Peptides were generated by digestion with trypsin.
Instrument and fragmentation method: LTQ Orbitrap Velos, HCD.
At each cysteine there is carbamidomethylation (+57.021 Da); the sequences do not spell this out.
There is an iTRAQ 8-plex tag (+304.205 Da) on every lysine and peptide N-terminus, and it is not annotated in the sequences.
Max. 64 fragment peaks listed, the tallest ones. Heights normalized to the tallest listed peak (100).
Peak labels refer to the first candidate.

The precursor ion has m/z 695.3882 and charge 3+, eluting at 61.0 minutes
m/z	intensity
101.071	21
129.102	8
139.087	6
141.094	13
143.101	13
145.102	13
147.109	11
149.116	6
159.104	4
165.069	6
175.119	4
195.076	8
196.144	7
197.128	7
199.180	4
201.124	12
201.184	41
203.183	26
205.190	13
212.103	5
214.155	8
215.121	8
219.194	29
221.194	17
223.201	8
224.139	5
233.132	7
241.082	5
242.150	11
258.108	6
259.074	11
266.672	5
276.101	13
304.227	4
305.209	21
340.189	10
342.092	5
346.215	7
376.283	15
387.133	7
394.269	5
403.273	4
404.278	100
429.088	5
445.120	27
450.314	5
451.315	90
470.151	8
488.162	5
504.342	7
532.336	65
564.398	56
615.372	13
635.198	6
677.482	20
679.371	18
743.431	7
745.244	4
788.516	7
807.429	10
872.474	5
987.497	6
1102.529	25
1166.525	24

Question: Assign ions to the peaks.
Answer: 451.32 is y1 +K, 564.40 is y2 +L, 677.48 is y3 +L, 403.27 is y4^2+ +Q, 404.28 is b1 +V, 532.34 is b2 +Q, 679.37 is b3 +M(+15.99), 807.43 is b4 +Q, 1166.53 is b7 +EDD, 788.52 is y4-17, 615.37 is b3-64, 743.43 is b4-64, 872.47 is b5-64, 987.50 is b6-64, 1102.53 is b7-64, 376.28 is a1, 504.34 is a2, 214.16 is IQ-28 internal, 242.15 is IQ internal, 258.11 is QE internal, 276.10 is QM(+15.99) internal, 488.16 is QEDD internal, 101.07 is imm(Q), 305.21 is cleaved tag

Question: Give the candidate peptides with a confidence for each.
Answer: VQM(+15.99)QEDDIQLLK [99%]

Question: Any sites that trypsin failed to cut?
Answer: No site was missed.

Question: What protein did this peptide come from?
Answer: Echinoderm microtubule-associated protein-like 1 (Eml1, Q4V8C3, Rattus norvegicus), residues 45 to 56.

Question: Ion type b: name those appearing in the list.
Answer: b1, b2, b3, b4 and b7.